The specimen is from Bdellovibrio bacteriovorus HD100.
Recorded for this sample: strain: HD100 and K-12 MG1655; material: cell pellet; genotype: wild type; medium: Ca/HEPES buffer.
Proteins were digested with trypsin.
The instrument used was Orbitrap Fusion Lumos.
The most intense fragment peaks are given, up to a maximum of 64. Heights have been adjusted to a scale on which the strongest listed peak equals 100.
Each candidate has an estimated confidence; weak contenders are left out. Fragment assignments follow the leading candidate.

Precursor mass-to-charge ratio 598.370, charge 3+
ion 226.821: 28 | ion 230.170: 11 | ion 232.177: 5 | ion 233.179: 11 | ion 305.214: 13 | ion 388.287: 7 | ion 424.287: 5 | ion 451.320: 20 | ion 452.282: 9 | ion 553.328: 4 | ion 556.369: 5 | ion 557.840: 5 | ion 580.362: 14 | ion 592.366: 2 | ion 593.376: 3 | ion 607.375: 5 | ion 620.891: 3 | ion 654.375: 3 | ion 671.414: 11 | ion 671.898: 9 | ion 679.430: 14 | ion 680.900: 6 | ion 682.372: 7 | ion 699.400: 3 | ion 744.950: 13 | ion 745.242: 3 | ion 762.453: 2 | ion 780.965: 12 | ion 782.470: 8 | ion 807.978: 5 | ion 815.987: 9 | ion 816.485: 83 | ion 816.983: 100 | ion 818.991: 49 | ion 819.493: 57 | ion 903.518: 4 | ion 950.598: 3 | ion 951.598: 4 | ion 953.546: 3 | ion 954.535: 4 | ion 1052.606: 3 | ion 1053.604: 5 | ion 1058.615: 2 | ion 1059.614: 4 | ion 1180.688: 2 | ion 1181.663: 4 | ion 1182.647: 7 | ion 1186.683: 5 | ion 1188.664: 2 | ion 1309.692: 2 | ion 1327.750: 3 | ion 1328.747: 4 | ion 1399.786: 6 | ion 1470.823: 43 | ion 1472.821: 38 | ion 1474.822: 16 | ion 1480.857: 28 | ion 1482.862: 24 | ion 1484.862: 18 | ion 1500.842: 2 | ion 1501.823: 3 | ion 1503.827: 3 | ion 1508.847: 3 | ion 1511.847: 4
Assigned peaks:
305.214 cleaved tag
424.287 a1
451.320 y1
452.282 b1
553.328 b2
556.369 y4++
557.840 b4++
580.362 y2
592.366 prec-H2O+++
607.375 b5++
620.891 y5++
654.375 a3
671.414 y6++
671.898 b6++
679.430 y3
682.372 b3
Top hit: [TMTpro]-FTEK[TMTpro]VEK[TMTpro] [high]
Modified residues: a TMTpro tag on the N-terminus, a TMTpro tag on K4 and a TMTpro tag on K7 | Formula: C64[13C]21H140N12[15N]6O22 | Calculated monoisotopic mass: 1792.0916 Da | Observed mass: 1792.088 Da | Stretches of unproven order: none